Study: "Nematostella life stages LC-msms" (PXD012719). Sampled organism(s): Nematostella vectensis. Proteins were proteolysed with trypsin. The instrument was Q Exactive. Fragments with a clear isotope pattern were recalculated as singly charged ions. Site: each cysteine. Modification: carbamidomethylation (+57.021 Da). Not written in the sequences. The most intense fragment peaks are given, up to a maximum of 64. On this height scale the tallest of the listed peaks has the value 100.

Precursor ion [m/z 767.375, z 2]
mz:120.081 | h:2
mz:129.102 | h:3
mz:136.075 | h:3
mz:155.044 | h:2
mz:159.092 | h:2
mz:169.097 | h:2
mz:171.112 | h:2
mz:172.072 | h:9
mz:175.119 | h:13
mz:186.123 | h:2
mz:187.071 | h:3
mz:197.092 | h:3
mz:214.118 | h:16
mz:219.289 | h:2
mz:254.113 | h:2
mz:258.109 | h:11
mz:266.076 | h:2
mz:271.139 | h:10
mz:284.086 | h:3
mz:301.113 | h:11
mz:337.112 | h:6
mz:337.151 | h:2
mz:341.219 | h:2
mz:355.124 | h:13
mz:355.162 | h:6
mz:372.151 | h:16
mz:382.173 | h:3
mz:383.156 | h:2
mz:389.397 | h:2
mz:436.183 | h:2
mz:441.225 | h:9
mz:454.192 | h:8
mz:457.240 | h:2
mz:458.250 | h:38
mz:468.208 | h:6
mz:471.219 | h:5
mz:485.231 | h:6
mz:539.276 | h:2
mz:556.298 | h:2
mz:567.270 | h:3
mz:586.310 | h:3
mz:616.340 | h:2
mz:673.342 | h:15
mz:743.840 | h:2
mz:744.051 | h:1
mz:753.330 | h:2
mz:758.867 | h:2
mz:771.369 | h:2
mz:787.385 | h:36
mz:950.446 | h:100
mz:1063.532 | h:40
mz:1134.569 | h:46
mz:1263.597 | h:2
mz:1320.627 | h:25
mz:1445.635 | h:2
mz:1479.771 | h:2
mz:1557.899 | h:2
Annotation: 136.075 = Y immonium; 159.092 = W immonium; 172.072 = internal NG; 175.119 = y1+; 186.123 = a2+; 187.071 = internal GE; 197.092 = b2-NH3+; 214.118 = b2+; 254.113 = b3-NH3+; 258.109 = internal GEA; 271.139 = b3+; 301.113 = internal NGE; 372.151 = internal NGEA; 382.173 = b4-H2O+; 383.156 = b4-NH3+; 441.225 = y3-NH3+; 454.192 = b5-NH3+; 458.250 = y3+; 471.219 = b5+; 586.310 = y4+; 673.342 = y5+; 758.867 = prec-NH3++; 787.385 = y6+; 950.446 = y7+; 1063.532 = y8+; 1134.569 = y9+; 1320.627 = y11+
Call: VNGEAIYNSQPWR
Probability: 99%
Bond coverage: 10 of 12
Residues whose order the peaks leave open: V1-N2, P11-W12